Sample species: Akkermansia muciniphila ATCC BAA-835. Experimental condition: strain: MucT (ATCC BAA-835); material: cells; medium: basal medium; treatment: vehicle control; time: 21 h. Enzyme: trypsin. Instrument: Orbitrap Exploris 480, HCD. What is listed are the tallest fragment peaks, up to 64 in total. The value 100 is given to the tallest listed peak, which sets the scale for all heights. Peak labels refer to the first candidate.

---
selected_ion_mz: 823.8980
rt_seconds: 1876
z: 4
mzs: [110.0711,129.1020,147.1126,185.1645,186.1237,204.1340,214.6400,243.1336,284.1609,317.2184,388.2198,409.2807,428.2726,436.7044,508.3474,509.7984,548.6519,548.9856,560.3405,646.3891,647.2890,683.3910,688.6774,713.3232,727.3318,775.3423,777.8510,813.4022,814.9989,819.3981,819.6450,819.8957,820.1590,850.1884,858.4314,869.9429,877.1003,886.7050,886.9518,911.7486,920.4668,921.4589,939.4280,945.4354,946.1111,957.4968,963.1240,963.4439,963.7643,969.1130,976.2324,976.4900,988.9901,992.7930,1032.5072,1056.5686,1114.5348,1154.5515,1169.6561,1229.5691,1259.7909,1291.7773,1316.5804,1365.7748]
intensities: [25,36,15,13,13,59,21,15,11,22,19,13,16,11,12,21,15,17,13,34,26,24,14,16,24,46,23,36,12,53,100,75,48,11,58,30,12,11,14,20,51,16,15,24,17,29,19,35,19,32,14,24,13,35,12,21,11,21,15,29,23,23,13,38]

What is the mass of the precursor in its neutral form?
3291.563 Da, where the mass equals 4 times (m/z − 1.00728).

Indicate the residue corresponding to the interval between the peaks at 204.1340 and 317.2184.
Gap of 113.0844 observed, consistent with residue mass 113.0841 for leucine or isoleucine (L/I).

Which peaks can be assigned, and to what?
819.6450 (precursor-NH3++++), 819.8957 (precursor-NH3++++ 13C), 204.1340 (y2+), 819.3981 (precursor-H2O++++), 920.4668 (y18++), 775.3423 (b6+), 129.1020 (y1-H2O+), 813.4022 (y16++), 992.7930 (b27+++), 969.1130 (b26+++), 869.9429 (y17++), 1229.5691 (b10+), 647.2890 (b5+), 110.0711 (imm(H)), 945.4354 (b25+++), 727.3318 (b12++), 777.8510 (b13++), 317.2184 (y3+), 1154.5515 (y22++), 911.7486 (b24+++), 243.1336 (internal IE), 147.1126 (y1+), 688.6774 (y20+++), 1316.5804 (b11+), 988.9901 (y19++), 186.1237 (y2-H2O+), 560.3405 (y6+), 1032.5072 (y20++), 436.7044 (b7++), 1114.5348 (b9+)

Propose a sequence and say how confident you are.
1. NNRFDQPIEDSHTLGTVMRDAGYDTAAIGK 99%

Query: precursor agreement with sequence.
Compared with the calculated m/z (823.8967), the error amounts to +1.5 ppm.

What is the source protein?
Sulfatase (Amuc_0451, B2UNH7), residues 118 to 147.

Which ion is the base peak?
For m/z 819.6450, the assignment is precursor-NH3++++: the whole peptide after loss of ammonia.

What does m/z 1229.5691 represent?
Peak at m/z 1229.5691, assigned b10+: the first 10 residues (NNRFDQPIED), charge 1+.